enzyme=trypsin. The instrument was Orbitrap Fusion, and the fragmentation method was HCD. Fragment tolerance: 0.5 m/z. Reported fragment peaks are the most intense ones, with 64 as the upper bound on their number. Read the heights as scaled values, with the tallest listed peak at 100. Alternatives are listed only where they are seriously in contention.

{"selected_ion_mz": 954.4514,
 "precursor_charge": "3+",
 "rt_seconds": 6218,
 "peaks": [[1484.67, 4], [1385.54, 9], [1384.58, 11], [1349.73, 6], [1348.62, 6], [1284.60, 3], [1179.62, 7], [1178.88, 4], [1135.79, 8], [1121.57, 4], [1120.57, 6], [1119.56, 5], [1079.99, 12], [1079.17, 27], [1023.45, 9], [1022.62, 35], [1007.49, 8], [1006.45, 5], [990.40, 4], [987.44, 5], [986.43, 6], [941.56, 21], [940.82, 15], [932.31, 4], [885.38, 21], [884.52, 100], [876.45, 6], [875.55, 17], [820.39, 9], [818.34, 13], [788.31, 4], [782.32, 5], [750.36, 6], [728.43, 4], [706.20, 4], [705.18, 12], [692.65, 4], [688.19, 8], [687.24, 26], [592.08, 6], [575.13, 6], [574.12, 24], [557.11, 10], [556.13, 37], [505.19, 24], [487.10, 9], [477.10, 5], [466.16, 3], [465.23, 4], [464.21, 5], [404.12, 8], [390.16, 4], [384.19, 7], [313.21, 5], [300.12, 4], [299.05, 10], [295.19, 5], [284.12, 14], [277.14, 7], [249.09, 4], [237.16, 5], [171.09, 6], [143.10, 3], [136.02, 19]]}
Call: (pyro)-QEYTSLLYIPSQAPWDMWNRDHK
ID confidence: confident, 99%
Modified residues: cyclisation to pyroglutamate on the N-terminus | Explained intensity: 59% | Cleavages seen: 11 of 22 | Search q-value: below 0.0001
Peak identities: 284.12 -> y(2) | 986.43 -> y(7) | 1384.58 -> y(10) | 728.43 -> y(11)(2+) | 884.52 -> y(14)(2+) | 940.82 -> y(15)(2+) | 1022.62 -> y(16)(2+) | 1079.17 -> y(17)(2+) | 1135.79 -> y(18)(2+) | 820.39 -> y(20)(3+) | 404.12 -> b(3) | 505.19 -> b(4) | 592.08 -> b(5) | 705.18 -> b(6) | 818.34 -> b(7) | 875.55 -> y(14)-18(2+) | 487.10 -> b(4)-18 | 574.12 -> b(5)-18 | 687.24 -> b(6)-18 | 136.02 -> Y immonium | 688.19 -> b(6)-18 M+1 | 706.20 -> b(6) M+1 | 987.44 -> y(7) M+1 | 1385.54 -> y(10) M+1